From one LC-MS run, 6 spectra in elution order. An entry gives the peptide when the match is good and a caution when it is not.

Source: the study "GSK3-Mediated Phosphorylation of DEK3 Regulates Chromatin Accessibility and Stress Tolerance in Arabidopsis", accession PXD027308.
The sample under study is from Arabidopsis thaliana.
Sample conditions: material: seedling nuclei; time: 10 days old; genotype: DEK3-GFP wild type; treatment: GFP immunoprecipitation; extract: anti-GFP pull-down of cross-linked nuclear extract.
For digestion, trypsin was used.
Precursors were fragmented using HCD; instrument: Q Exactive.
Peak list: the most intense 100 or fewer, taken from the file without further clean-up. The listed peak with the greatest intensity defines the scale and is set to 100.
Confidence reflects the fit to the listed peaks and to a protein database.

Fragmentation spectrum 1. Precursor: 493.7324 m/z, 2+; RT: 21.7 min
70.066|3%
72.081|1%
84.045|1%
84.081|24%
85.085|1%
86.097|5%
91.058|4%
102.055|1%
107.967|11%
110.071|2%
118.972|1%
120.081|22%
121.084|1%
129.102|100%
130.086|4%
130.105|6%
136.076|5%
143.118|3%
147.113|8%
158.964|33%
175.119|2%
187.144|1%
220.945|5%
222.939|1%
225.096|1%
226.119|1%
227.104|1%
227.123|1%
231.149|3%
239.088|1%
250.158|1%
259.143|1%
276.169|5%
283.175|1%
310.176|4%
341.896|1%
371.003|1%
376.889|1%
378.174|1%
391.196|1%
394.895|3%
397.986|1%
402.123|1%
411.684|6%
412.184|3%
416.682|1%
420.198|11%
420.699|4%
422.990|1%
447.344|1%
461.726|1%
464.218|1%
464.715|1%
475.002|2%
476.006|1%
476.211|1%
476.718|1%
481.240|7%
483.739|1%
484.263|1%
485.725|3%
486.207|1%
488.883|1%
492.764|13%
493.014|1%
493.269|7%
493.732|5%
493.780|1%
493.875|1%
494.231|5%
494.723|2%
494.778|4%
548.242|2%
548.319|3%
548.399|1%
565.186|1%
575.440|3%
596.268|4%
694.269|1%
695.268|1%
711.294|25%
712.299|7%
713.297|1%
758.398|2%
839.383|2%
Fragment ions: nothing assigned
Possible identities: unassigned

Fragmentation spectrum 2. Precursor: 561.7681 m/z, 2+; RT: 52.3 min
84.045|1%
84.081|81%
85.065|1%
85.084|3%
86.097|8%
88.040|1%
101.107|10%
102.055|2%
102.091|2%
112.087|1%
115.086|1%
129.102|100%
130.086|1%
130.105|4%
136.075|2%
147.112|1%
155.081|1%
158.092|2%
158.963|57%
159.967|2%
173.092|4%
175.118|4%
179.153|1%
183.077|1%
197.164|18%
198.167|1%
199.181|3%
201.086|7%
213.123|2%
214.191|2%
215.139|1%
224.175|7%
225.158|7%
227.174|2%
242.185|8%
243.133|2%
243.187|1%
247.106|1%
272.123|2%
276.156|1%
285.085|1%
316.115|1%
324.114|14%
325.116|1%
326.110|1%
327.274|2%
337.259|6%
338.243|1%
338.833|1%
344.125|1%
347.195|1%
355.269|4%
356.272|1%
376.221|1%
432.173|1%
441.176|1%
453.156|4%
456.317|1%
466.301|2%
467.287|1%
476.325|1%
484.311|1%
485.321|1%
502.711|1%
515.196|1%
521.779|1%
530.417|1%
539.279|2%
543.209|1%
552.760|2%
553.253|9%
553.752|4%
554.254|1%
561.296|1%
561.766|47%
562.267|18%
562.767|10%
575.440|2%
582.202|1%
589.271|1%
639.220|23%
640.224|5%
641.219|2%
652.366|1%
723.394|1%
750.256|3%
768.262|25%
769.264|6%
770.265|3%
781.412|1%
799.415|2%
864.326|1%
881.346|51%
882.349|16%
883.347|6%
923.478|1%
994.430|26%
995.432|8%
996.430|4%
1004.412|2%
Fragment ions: 84.045: imm E-H2O; 84.081: imm K-NH3; 85.084: imm K-NH3 isotope; 86.097: imm L/I; 101.107: a1+; 102.055: imm E; 112.087: imm R-NH3; 158.092: y1-NH3+; 175.118: y1+; 199.181: internal LL-CO; 214.191: a2+; 215.139: internal LE-CO; 224.175: b2-H2O+; 225.158: b2-NH3+; 227.174: internal LL; 242.185: b2+; 243.133: internal LE; 243.187: b2+ isotope; 316.115: internal EGE; 324.114: y2+; 325.116: y2+ isotope; 327.274: a3+; 337.259: b3-H2O+; 338.243: b3-NH3+; 355.269: b3+; 356.272: b3+ isotope; 432.173: y7-H2O++; 441.176: y7++; 453.156: y3+; 456.317: a4+; 466.301: b4-H2O+; 467.287: b4-NH3+; 484.311: b4+; 552.760: p-H2O++; 553.253: p-NH3++; 553.752: p-NH3++ isotope; 554.254: p-NH3++ 2nd isotope; 561.766: p++; 562.267: p++ isotope; 562.767: p++ 2nd isotope; 582.202: y4+; 639.220: y5+; 640.224: y5+ isotope; 652.366: b6-H2O+; 750.256: y6-H2O+; 768.262: y6+; 769.264: y6+ isotope; 770.265: y6+ 2nd isotope; 781.412: b7-H2O+; 799.415: b7+; 864.326: y7-NH3+; 881.346: y7+; 882.349: y7+ isotope; 883.347: y7+ 2nd isotope; 994.430: y8+; 995.432: y8+ isotope; 996.430: y8+ 2nd isotope
Possible identities:
#1 KLLEGEEC[+45.9877]R: probable

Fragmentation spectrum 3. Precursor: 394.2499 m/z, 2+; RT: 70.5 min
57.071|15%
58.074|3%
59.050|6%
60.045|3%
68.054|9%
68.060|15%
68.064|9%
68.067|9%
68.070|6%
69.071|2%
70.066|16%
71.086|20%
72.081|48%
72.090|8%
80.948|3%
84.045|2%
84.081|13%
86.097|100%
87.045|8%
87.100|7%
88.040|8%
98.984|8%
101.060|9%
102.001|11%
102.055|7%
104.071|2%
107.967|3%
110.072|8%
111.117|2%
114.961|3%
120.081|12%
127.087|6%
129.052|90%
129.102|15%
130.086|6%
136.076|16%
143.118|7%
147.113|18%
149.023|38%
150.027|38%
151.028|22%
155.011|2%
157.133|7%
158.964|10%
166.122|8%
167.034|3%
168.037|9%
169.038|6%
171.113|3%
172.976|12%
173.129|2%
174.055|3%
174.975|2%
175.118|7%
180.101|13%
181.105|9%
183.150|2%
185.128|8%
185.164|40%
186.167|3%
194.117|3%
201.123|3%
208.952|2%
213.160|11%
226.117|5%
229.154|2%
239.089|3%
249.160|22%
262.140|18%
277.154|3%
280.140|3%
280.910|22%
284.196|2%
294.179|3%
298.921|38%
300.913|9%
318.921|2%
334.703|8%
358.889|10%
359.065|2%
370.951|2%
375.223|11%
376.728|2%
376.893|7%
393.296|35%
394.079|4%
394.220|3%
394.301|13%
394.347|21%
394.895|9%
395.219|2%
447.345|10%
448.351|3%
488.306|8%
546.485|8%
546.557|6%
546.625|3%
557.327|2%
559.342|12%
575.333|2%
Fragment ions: 60.045: imm S; 72.081: imm V; 84.081: imm K-NH3; 86.097: imm L/I; 87.100: imm L/I isotope; 88.040: imm D; 129.102: y1-H2O+; 130.086: y1-NH3+; 147.113: y1+; 185.164: a2+; 186.167: a2+ isotope; 213.160: b2+; 262.140: y2+; 375.223: y3+; 488.306: y4+; 557.327: y5-H2O+; 575.333: y5+
Possible identities:
#1 VLSIIDK: possible
#2 VLSLLDK: unlikely

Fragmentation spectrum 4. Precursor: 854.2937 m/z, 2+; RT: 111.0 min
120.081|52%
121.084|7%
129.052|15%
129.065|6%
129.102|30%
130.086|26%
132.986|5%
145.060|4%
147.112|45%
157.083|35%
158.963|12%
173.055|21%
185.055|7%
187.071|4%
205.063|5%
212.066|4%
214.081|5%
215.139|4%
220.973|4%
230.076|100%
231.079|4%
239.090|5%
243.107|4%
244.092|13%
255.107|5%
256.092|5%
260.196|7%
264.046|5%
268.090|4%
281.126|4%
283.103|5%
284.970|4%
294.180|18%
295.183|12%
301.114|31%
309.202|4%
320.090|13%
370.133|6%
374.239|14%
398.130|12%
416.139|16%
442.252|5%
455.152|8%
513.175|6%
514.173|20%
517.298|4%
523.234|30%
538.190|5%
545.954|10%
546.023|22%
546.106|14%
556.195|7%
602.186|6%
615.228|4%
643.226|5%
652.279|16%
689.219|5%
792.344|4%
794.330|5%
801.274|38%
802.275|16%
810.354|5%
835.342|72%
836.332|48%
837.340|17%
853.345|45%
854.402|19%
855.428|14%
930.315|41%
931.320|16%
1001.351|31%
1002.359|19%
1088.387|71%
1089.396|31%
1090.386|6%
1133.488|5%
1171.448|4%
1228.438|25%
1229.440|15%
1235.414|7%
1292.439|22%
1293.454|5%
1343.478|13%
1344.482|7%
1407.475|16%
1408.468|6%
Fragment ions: 129.065: internal GA; 129.102: y1-H2O+; 130.086: y1-NH3+; 145.060: a2+; 147.112: y1+; 173.055: b2+; 187.071: internal AD; 205.063: internal GM[+15.9949]; 212.066: b3-H2O+; 230.076: b3+; 231.079: b3+ isotope; 244.092: internal GAD; 260.196: y2+; 264.046: internal C[+45.9877]N; 283.103: b4-H2O+; 301.114: b4+; 320.090: internal DGM[+15.9949]; 374.239: y3+; 398.130: b5-H2O+; 416.139: b5+; 455.152: b6-H2O+; 523.234: y4+; 556.195: b7-CH4SO+; 602.186: b7-H2O+; 643.226: b8-CH4SO+; 652.279: y5+; 689.219: b8-H2O+; 801.274: y6+; 802.275: y6+ isotope; 930.315: y7+; 931.320: y7+ isotope; 1001.351: y8+; 1002.359: y8+ isotope; 1088.387: y9+; 1089.396: y9+ isotope; 1228.438: y11-CH4SO+; 1229.440: y11-CH4SO+ isotope; 1235.414: y10+; 1292.439: y11+; 1343.478: y12-CH4SO+; 1344.482: y12-CH4SO+ isotope; 1407.475: y12+; 1408.468: y12+ isotope
Possible identities:
#1 DGGADGM[+15.9949]SAEC[+45.9877]EC[+45.9877]NIK: probable

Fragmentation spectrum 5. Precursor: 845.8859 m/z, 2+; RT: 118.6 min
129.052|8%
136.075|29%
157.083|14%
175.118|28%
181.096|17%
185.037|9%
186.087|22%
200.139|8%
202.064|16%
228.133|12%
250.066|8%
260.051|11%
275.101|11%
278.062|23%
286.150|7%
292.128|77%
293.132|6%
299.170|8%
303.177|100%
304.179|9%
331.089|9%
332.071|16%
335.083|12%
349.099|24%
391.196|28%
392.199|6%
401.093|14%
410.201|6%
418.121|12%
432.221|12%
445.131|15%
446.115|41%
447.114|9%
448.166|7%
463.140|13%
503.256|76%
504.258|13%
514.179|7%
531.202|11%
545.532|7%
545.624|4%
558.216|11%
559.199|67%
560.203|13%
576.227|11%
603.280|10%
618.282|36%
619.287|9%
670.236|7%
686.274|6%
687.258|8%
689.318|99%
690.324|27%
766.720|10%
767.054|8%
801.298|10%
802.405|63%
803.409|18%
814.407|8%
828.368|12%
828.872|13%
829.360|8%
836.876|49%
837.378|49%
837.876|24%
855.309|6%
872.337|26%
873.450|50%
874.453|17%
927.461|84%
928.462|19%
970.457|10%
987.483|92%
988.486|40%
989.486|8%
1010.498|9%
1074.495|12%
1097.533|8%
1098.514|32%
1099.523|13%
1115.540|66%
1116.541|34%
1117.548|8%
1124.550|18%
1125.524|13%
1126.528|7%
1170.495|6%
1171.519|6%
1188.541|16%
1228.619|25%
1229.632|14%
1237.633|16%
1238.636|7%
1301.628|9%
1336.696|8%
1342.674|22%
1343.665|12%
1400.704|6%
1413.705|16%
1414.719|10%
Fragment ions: 175.118: y1+; 186.087: internal AN; 200.139: internal NL-CO; 228.133: internal NL; 250.066: a2+; 260.051: b2-H2O+; 278.062: b2+; 286.150: y2-NH3+; 299.170: internal ANL; 303.177: y2+; 304.179: y2+ isotope; 331.089: b3-H2O+; 332.071: b3-NH3+; 335.083: internal C[+45.9877]AN; 349.099: b3+; 432.221: y3+; 445.131: b4-H2O+; 446.115: b4-NH3+; 447.114: b4-NH3+ isotope; 448.166: internal C[+45.9877]ANL; 463.140: b4+; 503.256: y4+; 504.258: y4+ isotope; 558.216: b5-H2O+; 559.199: b5-NH3+; 560.203: b5-NH3+ isotope; 576.227: b5+; 618.282: y5+; 619.287: y5+ isotope; 686.274: b6-H2O+; 687.258: b6-NH3+; 689.318: y6+; 690.324: y6+ isotope; 801.298: b7-NH3+; 802.405: y7+; 803.409: y7+ isotope; 836.876: p-H2O++; 837.378: p-H2O++ isotope; 837.876: p-H2O++ 2nd isotope; 872.337: b8-NH3+; 970.457: y9-NH3+; 987.483: y9+; 988.486: y9+ isotope; 989.486: y9+ 2nd isotope; 1097.533: y10-H2O+; 1098.514: y10-NH3+; 1099.523: y10-NH3+ isotope; 1115.540: y10+; 1116.541: y10+ isotope; 1117.548: y10+ 2nd isotope; 1170.495: b11-H2O+; 1228.619: y11+; 1229.632: y11+ isotope; 1342.674: y12+; 1413.705: y13+; 1414.719: y13+ isotope
Possible identities:
#1 QC[+45.9877]ANLQNAIADAEQR: probable

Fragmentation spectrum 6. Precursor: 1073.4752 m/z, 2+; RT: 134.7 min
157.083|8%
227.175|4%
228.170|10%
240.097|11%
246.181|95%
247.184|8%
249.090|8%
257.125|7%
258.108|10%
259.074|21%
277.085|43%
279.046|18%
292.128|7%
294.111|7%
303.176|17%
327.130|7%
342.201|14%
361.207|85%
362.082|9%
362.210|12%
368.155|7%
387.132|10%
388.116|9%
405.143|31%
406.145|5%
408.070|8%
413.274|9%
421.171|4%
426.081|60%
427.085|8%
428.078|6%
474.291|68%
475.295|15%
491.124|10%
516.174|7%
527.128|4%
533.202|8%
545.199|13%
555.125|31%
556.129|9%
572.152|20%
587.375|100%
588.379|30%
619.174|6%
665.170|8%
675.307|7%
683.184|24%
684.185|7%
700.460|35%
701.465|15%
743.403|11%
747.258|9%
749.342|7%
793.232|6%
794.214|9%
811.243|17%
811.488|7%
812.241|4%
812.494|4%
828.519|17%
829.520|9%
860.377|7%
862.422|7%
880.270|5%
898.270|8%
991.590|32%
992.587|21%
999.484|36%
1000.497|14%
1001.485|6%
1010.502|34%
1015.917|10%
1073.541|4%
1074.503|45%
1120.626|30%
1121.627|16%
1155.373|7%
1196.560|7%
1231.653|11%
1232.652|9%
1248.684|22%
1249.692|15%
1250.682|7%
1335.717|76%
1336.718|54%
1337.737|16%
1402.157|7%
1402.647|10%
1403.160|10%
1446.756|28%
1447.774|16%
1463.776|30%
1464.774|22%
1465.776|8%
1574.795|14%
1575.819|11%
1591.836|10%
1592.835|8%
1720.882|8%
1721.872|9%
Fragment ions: 227.175: internal IL; 228.170: y2-H2O+; 240.097: internal EQ-H2O; 246.181: y2+; 247.184: y2+ isotope; 249.090: internal EM[+15.9949]-CO; 257.125: internal QQ; 258.108: internal EQ; 259.074: internal EM[+15.9949]-H2O; 277.085: internal EM[+15.9949]; 279.046: b2+; 292.128: internal YQ; 342.201: internal LLD; 361.207: y3+; 362.082: b3-CH4SO+; 362.210: y3+ isotope; 387.132: internal M[+15.9949]EQ-H2O; 405.143: internal M[+15.9949]EQ; 406.145: internal M[+15.9949]EQ isotope; 408.070: b3-H2O+; 421.171: internal QEY; 426.081: b3+; 427.085: b3+ isotope; 474.291: y4+; 475.295: y4+ isotope; 491.124: b4-CH4SO+; 527.128: a4+; 533.202: internal M[+15.9949]EQQ; 555.125: b4+; 556.129: b4+ isotope; 587.375: y5+; 588.379: y5+ isotope; 665.170: b5-H2O+; 683.184: b5+; 684.185: b5+ isotope; 700.460: y6+; 701.465: y6+ isotope; 793.232: b6-H2O+; 794.214: b6-NH3+; 811.243: b6+; 811.488: y7-NH3+; 812.241: b6+ isotope; 812.494: y7-NH3+ isotope; 828.519: y7+; 829.520: y7+ isotope; 880.270: b7-H2O+; 898.270: b7+; 991.590: y8+; 992.587: y8+ isotope; 1120.626: y9+; 1121.627: y9+ isotope; 1155.373: b9+; 1231.653: y10-NH3+; 1232.652: y10-NH3+ isotope; 1248.684: y10+; 1249.692: y10+ isotope; 1335.717: y11+; 1336.718: y11+ isotope; 1446.756: y12-NH3+; 1463.776: y12+; 1464.774: y12+ isotope; 1465.776: y12+ 2nd isotope; 1574.795: y13-NH3+; 1591.836: y13+; 1592.835: y13+ isotope; 1720.882: y14+; 1721.872: y14+ isotope
Possible identities:
#1 C[+45.9877]EM[+15.9949]EQQSQEYQILLDVK: probable